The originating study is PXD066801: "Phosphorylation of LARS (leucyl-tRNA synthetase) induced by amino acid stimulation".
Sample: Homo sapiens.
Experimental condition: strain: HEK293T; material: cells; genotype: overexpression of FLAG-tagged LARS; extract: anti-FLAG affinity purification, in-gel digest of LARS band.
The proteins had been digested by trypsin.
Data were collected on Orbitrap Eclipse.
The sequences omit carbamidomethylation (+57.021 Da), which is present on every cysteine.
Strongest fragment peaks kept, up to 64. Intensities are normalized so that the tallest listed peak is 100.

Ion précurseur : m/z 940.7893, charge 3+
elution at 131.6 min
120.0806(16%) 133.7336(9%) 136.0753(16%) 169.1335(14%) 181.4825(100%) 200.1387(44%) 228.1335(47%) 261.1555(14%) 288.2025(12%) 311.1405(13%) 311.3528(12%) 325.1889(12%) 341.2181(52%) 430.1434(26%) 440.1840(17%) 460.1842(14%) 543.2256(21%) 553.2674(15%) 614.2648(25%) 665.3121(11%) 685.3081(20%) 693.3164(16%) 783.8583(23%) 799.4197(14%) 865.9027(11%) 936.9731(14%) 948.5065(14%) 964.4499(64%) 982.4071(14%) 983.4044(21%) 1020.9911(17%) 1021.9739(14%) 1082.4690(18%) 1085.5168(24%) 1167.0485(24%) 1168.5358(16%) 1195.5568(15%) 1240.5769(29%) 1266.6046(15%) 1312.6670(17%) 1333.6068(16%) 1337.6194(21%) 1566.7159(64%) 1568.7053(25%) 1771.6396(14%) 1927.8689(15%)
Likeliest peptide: NLIFYELPTYPHFYSEICNMLR (0.90)
Mods: only the fixed ones
Molecular formula: C132H190N30O35S2
Calculated mass: 2819.3451 Da
Error: +0.3 ppm
Explained intensity: 50%
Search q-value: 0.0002
Protein: U3 small nucleolar RNA-associated protein 25 homolog (UTP25, Q68CQ4)
Residues whose order the peaks leave open: N1-L2, P8-Y10, P11-I17, C18-M20, L21-R22
Peak assignments: 964.4499 = y15²⁺, 1566.7159 = y12, 341.2181 = b3, 228.1335 = b2, 200.1387 = a2, 1240.5769 = y19²⁺, 1085.5168 = y17²⁺, 1167.0485 = y18²⁺, 783.8583 = y12²⁺, 1020.9911 = y16²⁺, 440.1840 = int. FYE, 1168.5358 = y9-NH3, 136.0753 = immonium Y, 120.0806 = immonium F, 693.3164 = y5, 1927.8689 = y15, 553.2674 = int. IFYE, 311.1405 = int. FY, 288.2025 = y2